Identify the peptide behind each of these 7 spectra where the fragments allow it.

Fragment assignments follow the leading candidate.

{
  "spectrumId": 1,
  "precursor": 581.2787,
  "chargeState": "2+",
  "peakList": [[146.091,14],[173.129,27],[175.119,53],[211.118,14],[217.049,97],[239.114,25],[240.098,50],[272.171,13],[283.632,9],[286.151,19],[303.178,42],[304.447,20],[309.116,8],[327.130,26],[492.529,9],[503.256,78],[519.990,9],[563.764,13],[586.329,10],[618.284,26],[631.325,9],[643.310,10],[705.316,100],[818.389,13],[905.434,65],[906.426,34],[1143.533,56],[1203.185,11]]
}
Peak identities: no assignments
Likeliest peptide: none found

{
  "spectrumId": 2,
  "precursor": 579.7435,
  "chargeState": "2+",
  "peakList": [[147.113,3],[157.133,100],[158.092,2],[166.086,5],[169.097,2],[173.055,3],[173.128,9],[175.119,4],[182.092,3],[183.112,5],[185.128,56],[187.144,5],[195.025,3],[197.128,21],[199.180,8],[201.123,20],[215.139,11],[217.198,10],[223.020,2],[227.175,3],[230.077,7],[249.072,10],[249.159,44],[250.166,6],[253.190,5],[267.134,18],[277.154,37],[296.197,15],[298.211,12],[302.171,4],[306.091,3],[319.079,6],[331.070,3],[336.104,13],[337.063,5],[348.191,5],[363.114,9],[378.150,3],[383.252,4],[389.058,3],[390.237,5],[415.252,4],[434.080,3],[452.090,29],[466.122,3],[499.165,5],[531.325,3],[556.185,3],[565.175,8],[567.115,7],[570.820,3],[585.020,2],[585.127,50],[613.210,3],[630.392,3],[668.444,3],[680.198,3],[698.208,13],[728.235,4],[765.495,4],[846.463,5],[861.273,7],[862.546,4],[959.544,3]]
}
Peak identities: no assignments
Likeliest peptide: unidentified

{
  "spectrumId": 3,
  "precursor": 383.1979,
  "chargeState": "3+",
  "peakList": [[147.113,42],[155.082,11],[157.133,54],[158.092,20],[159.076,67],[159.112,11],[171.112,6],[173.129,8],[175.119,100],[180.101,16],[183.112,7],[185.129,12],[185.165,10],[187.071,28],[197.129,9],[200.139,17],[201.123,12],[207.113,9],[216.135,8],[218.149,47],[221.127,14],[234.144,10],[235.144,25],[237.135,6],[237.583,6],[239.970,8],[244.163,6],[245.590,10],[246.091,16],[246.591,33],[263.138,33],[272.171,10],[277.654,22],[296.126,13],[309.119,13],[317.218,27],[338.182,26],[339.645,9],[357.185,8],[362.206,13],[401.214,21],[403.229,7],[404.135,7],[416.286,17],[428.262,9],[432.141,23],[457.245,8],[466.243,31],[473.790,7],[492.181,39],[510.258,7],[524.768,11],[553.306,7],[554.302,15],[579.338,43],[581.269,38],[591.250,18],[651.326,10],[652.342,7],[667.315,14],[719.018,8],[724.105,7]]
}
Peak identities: no assignments
Likeliest peptide: no confident match

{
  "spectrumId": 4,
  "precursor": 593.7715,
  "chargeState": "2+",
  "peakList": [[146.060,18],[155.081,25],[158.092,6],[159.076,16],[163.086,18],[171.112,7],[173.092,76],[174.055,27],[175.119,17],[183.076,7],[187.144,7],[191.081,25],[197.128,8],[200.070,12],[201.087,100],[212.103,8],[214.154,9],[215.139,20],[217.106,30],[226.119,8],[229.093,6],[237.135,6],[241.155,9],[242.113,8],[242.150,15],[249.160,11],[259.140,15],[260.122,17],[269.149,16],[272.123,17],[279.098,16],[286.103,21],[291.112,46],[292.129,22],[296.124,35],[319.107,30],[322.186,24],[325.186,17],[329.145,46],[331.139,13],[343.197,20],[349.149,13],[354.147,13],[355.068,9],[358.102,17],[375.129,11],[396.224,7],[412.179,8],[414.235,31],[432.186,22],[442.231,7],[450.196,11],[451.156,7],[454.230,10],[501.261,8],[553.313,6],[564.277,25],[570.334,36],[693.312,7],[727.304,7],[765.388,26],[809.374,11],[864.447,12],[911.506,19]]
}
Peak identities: no assignments
Likeliest peptide: no peptide assigned

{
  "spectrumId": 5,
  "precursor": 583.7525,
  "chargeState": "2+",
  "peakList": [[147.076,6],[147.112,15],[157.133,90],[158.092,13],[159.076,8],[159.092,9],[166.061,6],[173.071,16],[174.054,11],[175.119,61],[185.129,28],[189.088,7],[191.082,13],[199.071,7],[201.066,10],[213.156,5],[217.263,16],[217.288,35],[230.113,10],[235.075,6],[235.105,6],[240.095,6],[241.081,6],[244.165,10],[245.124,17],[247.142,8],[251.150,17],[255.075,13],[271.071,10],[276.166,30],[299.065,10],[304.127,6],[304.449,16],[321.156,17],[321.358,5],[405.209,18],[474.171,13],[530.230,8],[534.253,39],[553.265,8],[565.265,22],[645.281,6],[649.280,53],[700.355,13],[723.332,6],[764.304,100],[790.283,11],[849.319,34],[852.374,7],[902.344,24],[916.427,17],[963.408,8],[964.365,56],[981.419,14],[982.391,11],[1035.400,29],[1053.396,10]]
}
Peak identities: no assignments
Likeliest peptide: not identified

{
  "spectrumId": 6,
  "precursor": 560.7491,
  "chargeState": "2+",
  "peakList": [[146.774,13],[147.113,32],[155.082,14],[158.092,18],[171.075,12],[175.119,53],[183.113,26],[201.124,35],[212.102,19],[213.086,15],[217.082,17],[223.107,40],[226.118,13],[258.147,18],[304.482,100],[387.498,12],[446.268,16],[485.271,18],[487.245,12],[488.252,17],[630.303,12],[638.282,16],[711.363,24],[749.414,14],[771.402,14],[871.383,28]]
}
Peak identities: no assignments
Likeliest peptide: unassigned

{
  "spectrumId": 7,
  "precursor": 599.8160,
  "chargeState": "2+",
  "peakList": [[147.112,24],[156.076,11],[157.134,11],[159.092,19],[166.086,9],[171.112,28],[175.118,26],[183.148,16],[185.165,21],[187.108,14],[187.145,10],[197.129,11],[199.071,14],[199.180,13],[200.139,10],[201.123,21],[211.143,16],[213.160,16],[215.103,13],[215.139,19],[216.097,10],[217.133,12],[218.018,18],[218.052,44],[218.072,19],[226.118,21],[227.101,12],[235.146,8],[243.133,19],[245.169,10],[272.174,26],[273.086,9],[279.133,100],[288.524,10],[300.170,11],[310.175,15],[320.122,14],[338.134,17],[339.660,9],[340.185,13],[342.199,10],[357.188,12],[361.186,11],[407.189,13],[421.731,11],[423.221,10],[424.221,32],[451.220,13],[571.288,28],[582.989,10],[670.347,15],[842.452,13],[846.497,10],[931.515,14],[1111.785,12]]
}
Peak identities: no assignments
Likeliest peptide: no peptide assigned

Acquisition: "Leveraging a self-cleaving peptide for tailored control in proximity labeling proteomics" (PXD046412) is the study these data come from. The specimen is from Homo sapiens. The study tests a T2A self-cleaving peptide and a non-cleavable mutant as matched controls for TurboID proximity labeling, so that the protein of interest is present in both experimental and control setups. It is applied to find interactors of the glucocorticoid receptor and the SARS-CoV-2 nucleocapsid and NSP7 proteins in doxycycline-inducible human cells. The protein sample was treated with trypsin for digestion. Instrument used: Q Exactive HF. Charge deconvolution was applied to those fragments whose charge was readable.